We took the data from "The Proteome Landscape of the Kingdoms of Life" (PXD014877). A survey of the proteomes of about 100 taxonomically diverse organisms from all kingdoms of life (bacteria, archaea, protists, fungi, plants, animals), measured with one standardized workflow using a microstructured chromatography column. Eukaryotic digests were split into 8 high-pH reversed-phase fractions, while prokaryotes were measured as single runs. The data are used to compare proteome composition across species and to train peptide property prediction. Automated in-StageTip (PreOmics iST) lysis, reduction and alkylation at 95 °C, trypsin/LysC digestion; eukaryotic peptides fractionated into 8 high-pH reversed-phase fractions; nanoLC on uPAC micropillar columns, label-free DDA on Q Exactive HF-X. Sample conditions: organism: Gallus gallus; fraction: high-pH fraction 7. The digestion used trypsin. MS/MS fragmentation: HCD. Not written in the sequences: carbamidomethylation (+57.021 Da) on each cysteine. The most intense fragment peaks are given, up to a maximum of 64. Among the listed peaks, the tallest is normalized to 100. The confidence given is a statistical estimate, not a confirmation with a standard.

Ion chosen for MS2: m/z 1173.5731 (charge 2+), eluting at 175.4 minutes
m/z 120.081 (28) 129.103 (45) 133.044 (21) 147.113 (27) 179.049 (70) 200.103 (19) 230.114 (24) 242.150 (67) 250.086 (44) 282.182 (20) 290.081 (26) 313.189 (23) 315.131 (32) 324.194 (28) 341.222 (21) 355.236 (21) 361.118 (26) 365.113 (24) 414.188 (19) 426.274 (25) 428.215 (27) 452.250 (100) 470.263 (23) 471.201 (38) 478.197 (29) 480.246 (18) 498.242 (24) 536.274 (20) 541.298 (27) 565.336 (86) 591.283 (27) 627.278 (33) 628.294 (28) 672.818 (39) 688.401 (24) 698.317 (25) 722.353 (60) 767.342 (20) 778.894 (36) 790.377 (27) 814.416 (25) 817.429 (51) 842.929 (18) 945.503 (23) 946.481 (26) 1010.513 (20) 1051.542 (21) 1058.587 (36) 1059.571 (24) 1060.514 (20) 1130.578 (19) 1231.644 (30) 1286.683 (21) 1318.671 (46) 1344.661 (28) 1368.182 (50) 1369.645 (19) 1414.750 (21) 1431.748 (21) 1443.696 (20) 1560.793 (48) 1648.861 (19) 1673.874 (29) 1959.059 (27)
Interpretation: AQDIEAGDGTTSVVVIAGALLDAC - highly likely, 90%
Modified residues: only the fixed ones
Elemental formula: C98H164N26O38S
Precursor error: -4.4 ppm
Cleavages seen: 11 of 23
Specificity: one end was not made by the enzyme
Order taken from the database: A1-Q2, E5-A6, G7-V15, A17-A19
Fragment matches:
* 179.049 = y(1)
* 250.086 = y(2)
* 365.113 = y(3)
* 478.197 = y(4)
* 591.283 = y(5)
* 790.377 = y(8)
* 200.103 = b(2)
* 315.131 = b(3)
* 428.215 = b(4)
* 628.294 = b(6)
* 1443.696 = b(15)
* 133.044 = Imm-C(cam)